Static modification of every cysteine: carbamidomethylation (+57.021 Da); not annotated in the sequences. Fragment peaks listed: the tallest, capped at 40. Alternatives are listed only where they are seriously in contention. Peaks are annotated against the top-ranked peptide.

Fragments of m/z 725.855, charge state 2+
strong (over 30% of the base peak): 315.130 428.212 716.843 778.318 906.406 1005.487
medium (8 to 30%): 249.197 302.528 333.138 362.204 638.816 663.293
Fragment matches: 362.204 = y4, 663.293 = y7, 778.318 = y8, 906.406 = y9, 1005.487 = y10, 638.816 = y13^2, 333.138 = b4, 315.130 = b4-H2O, 428.212 = b5-H2O, 716.843 = p-H2O^2
First choice: SSGTIVKDEGDGGTK
Chance of being right: 0.99
PTMs: none
Molecular formula: C58H99N17O26
Cleavages seen: 7 of 14
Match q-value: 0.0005
From protein: Electron transfer flavoprotein subunit beta (fixA, Q0RDG6)
Protein's organism: Frankia alni
Measured neutral mass: 1449.695 Da

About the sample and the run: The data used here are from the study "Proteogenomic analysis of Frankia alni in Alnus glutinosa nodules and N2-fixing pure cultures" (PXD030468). The sample originates from Frankia alni. The sample: strain: ACN14a. Cleaved with trypsin. Acquisition instrument: Q Exactive HF.